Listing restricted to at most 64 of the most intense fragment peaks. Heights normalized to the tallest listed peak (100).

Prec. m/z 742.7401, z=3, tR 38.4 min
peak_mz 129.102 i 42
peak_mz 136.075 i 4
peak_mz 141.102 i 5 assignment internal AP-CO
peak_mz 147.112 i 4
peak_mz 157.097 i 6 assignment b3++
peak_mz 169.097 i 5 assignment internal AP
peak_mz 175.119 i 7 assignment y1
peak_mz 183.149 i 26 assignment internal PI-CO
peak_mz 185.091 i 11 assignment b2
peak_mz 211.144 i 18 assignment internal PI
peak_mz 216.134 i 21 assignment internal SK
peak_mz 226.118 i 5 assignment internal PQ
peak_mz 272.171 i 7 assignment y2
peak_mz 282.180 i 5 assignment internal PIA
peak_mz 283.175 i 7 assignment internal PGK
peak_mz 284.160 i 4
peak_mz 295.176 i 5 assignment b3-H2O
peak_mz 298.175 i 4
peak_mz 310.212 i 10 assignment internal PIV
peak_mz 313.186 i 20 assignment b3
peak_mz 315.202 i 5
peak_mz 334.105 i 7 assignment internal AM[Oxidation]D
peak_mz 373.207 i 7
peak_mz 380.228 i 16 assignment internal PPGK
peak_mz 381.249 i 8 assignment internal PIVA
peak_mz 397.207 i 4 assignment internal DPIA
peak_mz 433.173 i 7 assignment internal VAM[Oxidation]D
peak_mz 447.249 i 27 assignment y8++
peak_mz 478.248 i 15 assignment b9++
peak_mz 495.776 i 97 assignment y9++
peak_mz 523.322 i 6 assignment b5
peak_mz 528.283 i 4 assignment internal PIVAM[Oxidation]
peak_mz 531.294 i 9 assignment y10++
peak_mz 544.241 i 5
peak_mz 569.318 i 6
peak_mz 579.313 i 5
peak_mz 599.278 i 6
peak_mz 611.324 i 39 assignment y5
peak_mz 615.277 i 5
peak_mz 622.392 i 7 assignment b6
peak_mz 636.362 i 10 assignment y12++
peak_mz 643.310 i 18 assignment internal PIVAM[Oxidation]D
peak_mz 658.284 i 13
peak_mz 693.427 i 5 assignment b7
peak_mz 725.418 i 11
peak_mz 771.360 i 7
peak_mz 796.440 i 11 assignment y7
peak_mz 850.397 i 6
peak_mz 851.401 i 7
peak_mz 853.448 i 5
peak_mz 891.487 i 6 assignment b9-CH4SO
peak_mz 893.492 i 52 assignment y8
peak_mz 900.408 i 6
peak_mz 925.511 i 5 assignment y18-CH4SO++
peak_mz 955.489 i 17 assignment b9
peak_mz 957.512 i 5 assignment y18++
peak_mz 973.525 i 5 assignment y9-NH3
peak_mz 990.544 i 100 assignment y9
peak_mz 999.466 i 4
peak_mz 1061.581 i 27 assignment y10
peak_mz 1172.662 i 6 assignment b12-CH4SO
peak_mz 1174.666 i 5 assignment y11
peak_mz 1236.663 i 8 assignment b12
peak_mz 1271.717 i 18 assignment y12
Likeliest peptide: PSKPIVAM[Oxidation]DPIAPPGKPQNPR
Certainty: confident, 99%
Formula: C99H164N28O28S
Theoretical neutral mass: 2225.1991 Da
Explained intensity: 82%
Source protein: Titin (TTN, Q8WZ42)
Species: Homo sapiens
Order taken from the database: P1-S2, P4-I5, M8-D9, G15-K16, P17-N19

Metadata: The sample derives from Homo sapiens. Recorded for this sample: clinical group: histologically normal; time: adult; material: heart; extract: SDS-PAGE gel protein fractionation; method: gel fractionation, LTQ Orbitrap Elite; fraction: 03. Cleavage enzyme: trypsin. Precursor fragmentation: HCD.